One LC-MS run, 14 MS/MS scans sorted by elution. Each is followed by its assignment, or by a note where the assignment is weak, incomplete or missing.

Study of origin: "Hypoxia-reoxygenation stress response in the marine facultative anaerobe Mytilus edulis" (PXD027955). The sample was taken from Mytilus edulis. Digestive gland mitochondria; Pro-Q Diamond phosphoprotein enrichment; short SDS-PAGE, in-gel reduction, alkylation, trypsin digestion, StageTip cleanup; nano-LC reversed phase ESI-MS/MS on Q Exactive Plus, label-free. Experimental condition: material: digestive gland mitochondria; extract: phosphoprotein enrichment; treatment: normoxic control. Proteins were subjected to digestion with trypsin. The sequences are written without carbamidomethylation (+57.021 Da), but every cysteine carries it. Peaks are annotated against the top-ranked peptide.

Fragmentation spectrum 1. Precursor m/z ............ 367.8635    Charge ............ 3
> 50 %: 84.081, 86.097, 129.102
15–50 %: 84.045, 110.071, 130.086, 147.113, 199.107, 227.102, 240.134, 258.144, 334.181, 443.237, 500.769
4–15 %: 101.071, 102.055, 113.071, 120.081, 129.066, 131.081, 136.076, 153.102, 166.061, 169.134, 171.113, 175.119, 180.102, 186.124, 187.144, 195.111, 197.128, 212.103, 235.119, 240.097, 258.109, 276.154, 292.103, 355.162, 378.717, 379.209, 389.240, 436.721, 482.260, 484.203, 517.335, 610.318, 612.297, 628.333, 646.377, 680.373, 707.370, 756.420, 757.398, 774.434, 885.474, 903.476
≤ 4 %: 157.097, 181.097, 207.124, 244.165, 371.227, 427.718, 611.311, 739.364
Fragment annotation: 84.045 imm. E-18; 84.081 imm. K-17; 86.097 imm. L/I; 101.071 imm. Q; 102.055 imm. E; 129.102 y1-18; 130.086 y1-17; 147.113 y1; 171.113 a2; 181.097 b2-18; 199.107 b2; 258.144 y2-18; 276.154 y2; 334.181 y8^3; 355.162 internal PEQ; 371.227 y3-18; 378.717 y6-18^2; 379.209 y6-17^2; 389.240 y3; 443.237 y7-18^2; 484.203 internal PEQE; 500.769 y8^2; 517.335 y4; 612.297 internal PEQEK; 646.377 y5; 756.420 y6-18; 774.434 y6; 885.474 y7-18; 903.476 y7
Leading candidate: TPEQEKIEK
P(correct): 99%
Other contenders: n/a
Backbone bonds with an ion: 8 of 8
Neutral mass: 1100.569 Da

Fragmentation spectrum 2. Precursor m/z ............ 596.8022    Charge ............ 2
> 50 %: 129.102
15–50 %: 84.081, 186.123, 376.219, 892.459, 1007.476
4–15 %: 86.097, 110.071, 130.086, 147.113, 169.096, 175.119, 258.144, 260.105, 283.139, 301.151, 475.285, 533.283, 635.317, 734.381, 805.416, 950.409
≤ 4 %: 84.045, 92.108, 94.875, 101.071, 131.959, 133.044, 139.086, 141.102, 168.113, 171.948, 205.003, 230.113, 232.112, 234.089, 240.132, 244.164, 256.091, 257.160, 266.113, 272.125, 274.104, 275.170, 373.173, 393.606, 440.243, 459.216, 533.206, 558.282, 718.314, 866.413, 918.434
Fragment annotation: 84.045 imm. Q-17; 84.081 imm. K-17; 101.071 imm. Q; 129.102 y1-18; 130.086 y1-17; 133.044 imm. C(cam); 147.113 y1; 168.113 b2-18; 169.096 b2-17; 186.123 b2; 230.113 b5^2; 232.112 internal VC-28; 256.091 internal DSA-18; 257.160 y2-18; 258.144 y2-17; 260.105 internal VC; 274.104 internal DSA; 275.170 y2; 283.139 b3-18; 301.151 b3; 373.173 internal DSAV; 376.219 y3; 459.216 b5; 475.285 y4; 558.282 b6; 635.317 y5; 718.314 b7; 734.381 y6; 805.416 y7; 892.459 y8; 918.434 b9; 1007.476 y9
Leading candidate: GKDSAVCVTQK
P(correct): 99%
Other contenders: n/a
Backbone bonds with an ion: 9 of 10
Neutral mass: 1191.590 Da

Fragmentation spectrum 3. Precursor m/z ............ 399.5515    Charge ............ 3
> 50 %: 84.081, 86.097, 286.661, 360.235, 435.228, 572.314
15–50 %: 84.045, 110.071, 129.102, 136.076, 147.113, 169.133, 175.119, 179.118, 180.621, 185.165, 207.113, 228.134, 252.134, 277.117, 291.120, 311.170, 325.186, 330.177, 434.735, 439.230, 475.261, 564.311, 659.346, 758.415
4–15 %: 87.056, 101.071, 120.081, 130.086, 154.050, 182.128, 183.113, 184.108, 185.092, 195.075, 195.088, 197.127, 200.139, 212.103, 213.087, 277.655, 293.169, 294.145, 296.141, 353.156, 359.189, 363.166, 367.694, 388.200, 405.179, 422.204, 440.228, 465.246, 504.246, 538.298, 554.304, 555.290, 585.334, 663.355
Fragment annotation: 84.045 imm. Q-17; 84.081 imm. K-17; 87.056 a1; 101.071 imm. Q; 169.133 internal PV-28; 175.119 y1; 180.621 y3^2; 184.108 a2; 185.092 internal SP; 195.075 b2-17; 197.127 internal PV; 200.139 internal VQ-28; 212.103 b2; 213.087 internal PD; 228.134 internal VQ; 277.655 y5-18^2; 286.661 y5^2; 294.145 b3-17; 311.170 b3; 325.186 internal PVQ; 330.177 y6^2; 360.235 y3; 422.204 b4-17; 434.735 y8-18^2; 435.228 y8-17^2; 439.230 b4; 475.261 y4; 538.298 b5; 554.304 y5-18; 555.290 y5-17; 572.314 y5; 659.346 y6; 758.415 y7
Leading candidate: NPVQVSPDGKR
P(correct): 99%
Other contenders: n/a
Backbone bonds with an ion: 8 of 10
Neutral mass: 1195.633 Da

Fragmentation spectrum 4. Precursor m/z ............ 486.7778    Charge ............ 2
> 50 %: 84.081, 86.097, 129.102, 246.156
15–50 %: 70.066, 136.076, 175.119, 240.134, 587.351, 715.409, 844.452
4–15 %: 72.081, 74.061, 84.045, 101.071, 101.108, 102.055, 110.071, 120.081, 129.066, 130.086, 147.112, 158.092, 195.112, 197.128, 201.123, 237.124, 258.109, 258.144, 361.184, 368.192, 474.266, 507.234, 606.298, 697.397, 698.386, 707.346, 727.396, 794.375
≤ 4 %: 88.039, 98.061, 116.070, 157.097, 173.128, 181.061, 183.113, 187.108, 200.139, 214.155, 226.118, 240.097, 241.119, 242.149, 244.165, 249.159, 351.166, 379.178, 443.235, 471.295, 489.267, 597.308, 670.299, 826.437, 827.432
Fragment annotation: 84.045 imm. E-18; 84.081 imm. K-17; 86.097 imm. L/I; 88.039 imm. D; 101.071 imm. Q; 101.108 a1; 102.055 imm. E; 158.092 y1-17; 175.119 y1; 214.155 internal QI-28; 240.097 internal EQ-18; 240.134 b2-18; 241.119 b2-17; 242.149 internal QI; 246.156 y2; 258.109 internal EQ; 258.144 b2; 361.184 y3; 368.192 b3-18; 474.266 y4; 587.351 y5; 697.397 y6-18; 698.386 y6-17; 715.409 y6; 727.396 b6; 826.437 y7-18; 827.432 y7-17; 844.452 y7
Leading candidate: KEQIIDAR
P(correct): 99%
Other contenders: n/a
Backbone bonds with an ion: 7 of 7
Neutral mass: 971.541 Da

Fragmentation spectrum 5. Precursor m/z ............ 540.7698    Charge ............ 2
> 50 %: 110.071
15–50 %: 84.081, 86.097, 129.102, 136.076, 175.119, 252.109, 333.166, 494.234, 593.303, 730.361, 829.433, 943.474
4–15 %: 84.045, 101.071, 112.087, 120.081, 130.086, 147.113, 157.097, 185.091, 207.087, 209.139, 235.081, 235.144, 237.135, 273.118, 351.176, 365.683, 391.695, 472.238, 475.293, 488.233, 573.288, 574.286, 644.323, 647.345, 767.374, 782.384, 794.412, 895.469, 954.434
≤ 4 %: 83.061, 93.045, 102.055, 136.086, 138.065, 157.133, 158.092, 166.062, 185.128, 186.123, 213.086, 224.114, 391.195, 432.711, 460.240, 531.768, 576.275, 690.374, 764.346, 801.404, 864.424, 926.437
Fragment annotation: 110.071 imm. H; 112.087 imm. R-17; 120.081 imm. F; 129.102 internal VG-28; 157.097 internal VG; 158.092 y1-17; 175.119 y1; 209.139 internal VH-28; 224.114 a2; 235.081 b2-17; 237.135 internal VH; 252.109 b2; 273.118 y2-17; 333.166 b3-18; 351.176 b3; 365.683 y6^2; 460.240 a4; 472.238 y8^2; 488.233 b4; 494.234 y4; 531.768 precursor-18^2; 576.275 y5-17; 593.303 y5; 644.323 b6; 730.361 y6; 829.433 y7; 926.437 y8-17; 943.474 y8
Leading candidate: HNVHVGFDR
P(correct): 99%
Other contenders: n/a
Backbone bonds with an ion: 7 of 8
Neutral mass: 1079.525 Da

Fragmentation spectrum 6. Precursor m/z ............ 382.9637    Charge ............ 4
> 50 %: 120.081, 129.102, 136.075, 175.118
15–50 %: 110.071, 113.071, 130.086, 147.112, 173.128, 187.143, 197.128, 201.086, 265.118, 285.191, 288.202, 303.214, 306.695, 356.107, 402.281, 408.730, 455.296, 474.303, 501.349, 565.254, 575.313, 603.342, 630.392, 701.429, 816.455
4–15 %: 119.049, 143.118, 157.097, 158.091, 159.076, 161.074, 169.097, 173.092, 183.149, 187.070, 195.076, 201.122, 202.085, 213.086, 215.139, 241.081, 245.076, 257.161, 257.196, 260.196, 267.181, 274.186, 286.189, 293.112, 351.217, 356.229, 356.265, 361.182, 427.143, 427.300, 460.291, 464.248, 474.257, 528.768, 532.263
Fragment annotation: 158.091 y1-17; 169.097 b2-17; 175.118 y1; 257.196 a3; 267.181 b3-18; 285.191 b3; 286.189 y2-17; 303.214 y2; 306.695 y5-18^2; 351.217 y6^2; 402.281 y3; 408.730 y7^2; 427.300 a5; 455.296 b5; 464.248 y8-18^2; 501.349 y4; 528.768 y9-18^2; 630.392 y5; 701.429 y6; 816.455 y7
Leading candidate: KGVVAEEDAEVVKR
P(correct): 99%
Other contenders: n/a
Backbone bonds with an ion: 9 of 13
Neutral mass: 1527.826 Da

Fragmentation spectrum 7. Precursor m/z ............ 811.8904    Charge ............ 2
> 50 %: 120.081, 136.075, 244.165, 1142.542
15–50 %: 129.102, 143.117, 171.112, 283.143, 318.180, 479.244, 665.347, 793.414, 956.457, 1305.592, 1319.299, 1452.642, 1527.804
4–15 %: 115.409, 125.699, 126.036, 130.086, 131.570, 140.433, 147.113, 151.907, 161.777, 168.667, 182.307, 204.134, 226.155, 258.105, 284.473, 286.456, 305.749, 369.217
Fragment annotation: 120.081 imm. F; 129.102 y1-18; 130.086 y1-17; 136.075 imm. Y; 143.117 a2; 147.113 y1; 171.112 b2; 204.134 y2; 318.180 b3; 479.244 y5; 665.347 y7; 793.414 y8; 956.457 y9; 1142.542 y11; 1305.592 y12; 1452.642 y13
Leading candidate: AVFYGEYQSVSSTGK
P(correct): 99%
Other contenders: n/a
Backbone bonds with an ion: 9 of 14
Neutral mass: 1621.766 Da

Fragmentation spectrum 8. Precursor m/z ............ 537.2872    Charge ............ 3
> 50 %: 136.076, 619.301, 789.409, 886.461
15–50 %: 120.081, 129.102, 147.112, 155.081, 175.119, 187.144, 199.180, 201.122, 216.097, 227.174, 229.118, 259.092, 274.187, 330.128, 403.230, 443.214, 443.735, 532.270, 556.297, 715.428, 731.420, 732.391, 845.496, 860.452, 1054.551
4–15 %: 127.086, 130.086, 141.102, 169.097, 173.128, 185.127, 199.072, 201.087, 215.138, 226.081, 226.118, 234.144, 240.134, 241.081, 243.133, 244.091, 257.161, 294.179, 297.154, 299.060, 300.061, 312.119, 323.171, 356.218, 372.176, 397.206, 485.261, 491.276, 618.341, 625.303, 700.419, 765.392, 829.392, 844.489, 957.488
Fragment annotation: 127.086 internal PG-28; 141.102 internal AP-28; 155.081 internal PG; 169.097 internal AP; 173.128 internal LS-28; 175.119 y1; 199.180 a2; 201.087 internal EA; 201.122 internal LS; 215.138 internal IE-28; 226.118 internal APG; 227.174 b2; 229.118 internal EV; 240.134 internal APA; 241.081 internal EE-18; 243.133 internal IE; 257.161 y2-17; 259.092 internal EE; 274.187 y2; 312.119 internal EEA-18; 323.171 internal PAPG; 330.128 internal EEA; 356.218 b3; 372.176 internal IEE; 403.230 y3; 443.214 internal IEEA; 443.735 y8^2; 485.261 b4; 532.270 y4; 556.297 b5; 619.301 y5; 732.391 y6; 789.409 y7; 860.452 b9-18; 886.461 y8; 1054.551 y10
Leading candidate: IIEEAPAPGLSEEVR
P(correct): 99%
Other contenders: n/a
Backbone bonds with an ion: 12 of 14
Neutral mass: 1608.840 Da

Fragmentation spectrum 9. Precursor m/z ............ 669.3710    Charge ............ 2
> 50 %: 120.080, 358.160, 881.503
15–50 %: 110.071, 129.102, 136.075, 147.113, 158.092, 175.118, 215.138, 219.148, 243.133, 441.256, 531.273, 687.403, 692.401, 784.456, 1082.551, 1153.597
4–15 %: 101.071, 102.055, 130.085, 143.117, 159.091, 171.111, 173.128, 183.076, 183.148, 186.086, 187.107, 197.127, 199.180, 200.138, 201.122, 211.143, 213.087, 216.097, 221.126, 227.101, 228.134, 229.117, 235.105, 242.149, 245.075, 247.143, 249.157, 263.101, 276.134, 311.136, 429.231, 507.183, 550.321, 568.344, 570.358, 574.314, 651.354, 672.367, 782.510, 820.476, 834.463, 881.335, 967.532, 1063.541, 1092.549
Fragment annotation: 102.055 imm. E; 129.102 y1-18; 130.085 y1-17; 147.113 y1; 200.138 y2-18; 201.122 y2-17; 215.138 a2; 243.133 b2; 358.160 b3; 441.256 y8^2; 550.321 internal PPLLE; 574.314 y5; 687.403 y6; 784.456 y7; 881.503 y8
Leading candidate: LEDVPPLLENAK
P(correct): 99%
Other contenders: n/a
Backbone bonds with an ion: 7 of 11
Neutral mass: 1336.727 Da

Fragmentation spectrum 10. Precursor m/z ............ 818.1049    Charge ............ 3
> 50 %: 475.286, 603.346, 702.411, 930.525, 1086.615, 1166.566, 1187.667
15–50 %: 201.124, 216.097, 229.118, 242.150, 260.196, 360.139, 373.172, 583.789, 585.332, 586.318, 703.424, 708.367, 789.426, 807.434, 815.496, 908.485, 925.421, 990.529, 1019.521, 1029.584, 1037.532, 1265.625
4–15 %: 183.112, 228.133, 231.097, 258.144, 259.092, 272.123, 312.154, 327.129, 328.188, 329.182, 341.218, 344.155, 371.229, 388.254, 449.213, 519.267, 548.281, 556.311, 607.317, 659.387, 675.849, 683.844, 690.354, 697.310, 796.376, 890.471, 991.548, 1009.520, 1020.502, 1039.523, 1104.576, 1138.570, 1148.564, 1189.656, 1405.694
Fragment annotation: 183.112 internal TV-18; 201.124 internal TV; 216.097 internal QS; 228.133 internal QV; 229.118 internal VE; 231.097 internal TE; 242.150 b2; 258.144 internal VTG; 259.092 internal EE; 260.196 y2; 272.123 internal GVD; 328.188 internal VDL; 329.182 internal SQI; 341.218 b3; 344.155 internal QSQ; 360.139 internal TEE; 371.229 y3-17; 373.172 internal TGVD; 388.254 y3; 475.286 y4; 519.267 b9^2; 583.789 b10^2; 585.332 y5-18; 586.318 y5-17; 603.346 y5; 607.317 b5; 683.844 b12^2; 690.354 b6-18; 702.411 y6; 708.367 b6; 789.426 b7-18; 807.434 b7; 815.496 y7; 890.471 b8-18; 908.485 b8; 930.525 y8; 1019.521 b9-18; 1020.502 b9-17; 1029.584 y9; 1037.532 b9; 1086.615 y10; 1138.570 a10; 1148.564 b10-18; 1166.566 b10; 1187.667 y11; 1265.625 b11; 1405.694 b13-18
Leading candidate: LQVEHTVTEEVTGVDLVQSQIK
P(correct): 99%
Other contenders: n/a
Backbone bonds with an ion: 18 of 21
Neutral mass: 2451.293 Da

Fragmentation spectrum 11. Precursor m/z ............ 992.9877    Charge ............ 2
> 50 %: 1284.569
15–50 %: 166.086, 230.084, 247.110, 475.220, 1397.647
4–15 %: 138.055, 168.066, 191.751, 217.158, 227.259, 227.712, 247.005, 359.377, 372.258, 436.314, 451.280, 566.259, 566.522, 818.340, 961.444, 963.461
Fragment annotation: 247.110 b2; 475.220 b4; 1284.569 y12; 1397.647 y13
Leading candidate: VM(+15.99)IDLLGTYTEDNASQAK
P(correct): 60%
Other contenders: anything else, 40%
Neutral mass: 1983.961 Da

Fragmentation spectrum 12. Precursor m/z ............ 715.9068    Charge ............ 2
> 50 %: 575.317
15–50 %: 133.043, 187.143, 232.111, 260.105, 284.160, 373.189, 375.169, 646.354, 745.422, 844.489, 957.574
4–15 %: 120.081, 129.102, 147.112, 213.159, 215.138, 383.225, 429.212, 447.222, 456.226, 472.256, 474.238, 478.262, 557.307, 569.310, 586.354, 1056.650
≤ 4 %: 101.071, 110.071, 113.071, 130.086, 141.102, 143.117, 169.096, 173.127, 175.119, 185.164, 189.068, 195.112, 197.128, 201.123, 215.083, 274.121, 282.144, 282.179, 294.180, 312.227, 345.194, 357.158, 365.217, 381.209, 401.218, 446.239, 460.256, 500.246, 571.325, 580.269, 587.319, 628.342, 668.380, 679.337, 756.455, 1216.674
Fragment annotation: 120.081 imm. F; 129.102 y1-18; 130.086 y1-17; 133.043 imm. C(cam); 141.102 internal AP-28; 147.112 y1; 169.096 internal AP; 185.164 internal VL-28; 187.143 a2; 195.112 internal PP; 197.128 b2-18; 213.159 internal VL; 215.138 b2; 274.121 internal LC; 282.144 internal PPS; 294.180 y2; 312.227 internal VLV; 357.158 b3-18; 365.217 internal VAPP; 375.169 b3; 381.209 y3; 429.212 internal PPSF; 446.239 a4; 456.226 b4-18; 460.256 y4-18; 472.256 internal CVLV; 474.238 b4; 478.262 y4; 557.307 y5-18; 569.310 b5-18; 575.317 y5; 587.319 b5; 628.342 y6-18; 646.354 y6; 668.380 b6-18; 745.422 y7; 844.489 y8; 957.574 y9; 1056.650 y10; 1216.674 y11
Leading candidate: TLCVLVVAPPSFK
P(correct): 99%
Other contenders: n/a
Backbone bonds with an ion: 11 of 12
Neutral mass: 1429.799 Da
Looks chimeric with: GMALNLERDNVGVVVFGNDK, 3+, precursor 716.37. Ions: 189.068 b2; 260.105 b3; 373.189 b4; 580.269 y5; 679.337 y6

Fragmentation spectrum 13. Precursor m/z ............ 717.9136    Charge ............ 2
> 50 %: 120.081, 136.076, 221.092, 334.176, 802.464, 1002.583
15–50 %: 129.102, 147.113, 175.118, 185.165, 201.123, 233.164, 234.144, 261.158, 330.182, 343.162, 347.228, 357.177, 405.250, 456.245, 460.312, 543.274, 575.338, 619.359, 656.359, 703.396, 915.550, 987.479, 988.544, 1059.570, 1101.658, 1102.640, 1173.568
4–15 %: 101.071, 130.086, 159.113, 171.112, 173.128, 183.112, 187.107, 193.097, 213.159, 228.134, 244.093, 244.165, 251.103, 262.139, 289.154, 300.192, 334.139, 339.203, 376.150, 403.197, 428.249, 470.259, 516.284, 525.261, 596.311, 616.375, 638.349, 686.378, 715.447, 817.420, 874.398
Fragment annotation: 101.071 imm. Q; 129.102 y1-18; 130.086 y1-17; 136.076 imm. Y; 147.113 y1; 159.113 internal VS-28; 171.112 internal GL; 173.128 internal SI-28; 183.112 internal SI-18; 185.165 internal LV-28; 187.107 internal VS; 193.097 a2; 201.123 internal SI; 213.159 internal LV; 221.092 b2; 228.134 internal VQ; 234.144 y2; 244.093 internal QD; 300.192 internal LVS; 334.176 b3; 343.162 internal VQD; 347.228 y3; 357.177 internal QDL; 428.249 internal SIVQ; 456.245 internal IVQD; 460.312 y4; 470.259 internal QDLI; 575.338 y5; 703.396 y6; 802.464 y7; 915.550 y8; 1002.583 y9; 1101.658 y10
Leading candidate: YGLVSIVQDLISK
P(correct): 99%
Other contenders: n/a
Backbone bonds with an ion: 11 of 12
Neutral mass: 1433.813 Da

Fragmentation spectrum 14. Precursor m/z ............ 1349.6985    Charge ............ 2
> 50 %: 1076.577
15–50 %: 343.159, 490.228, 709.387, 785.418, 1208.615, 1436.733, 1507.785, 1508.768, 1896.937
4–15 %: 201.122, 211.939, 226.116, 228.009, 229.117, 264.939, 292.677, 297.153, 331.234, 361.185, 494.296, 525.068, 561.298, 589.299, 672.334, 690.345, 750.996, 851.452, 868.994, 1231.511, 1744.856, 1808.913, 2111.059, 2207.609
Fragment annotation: 201.122 a2; 229.117 b2; 297.153 internal PQA; 331.234 y3; 343.159 b3; 361.185 internal NFV; 490.228 b4; 494.296 y4; 589.299 b5; 672.334 b6-18; 690.345 b6; 709.387 y7; 785.418 b7-18; 851.452 y9; 1076.577 y11; 1436.733 y14; 1808.913 y18
Leading candidate: DLNFVTISSTLATQMPQAAGSAYALK
P(correct): 99%
Other contenders: n/a
Backbone bonds with an ion: 12 of 25
Neutral mass: 2697.382 Da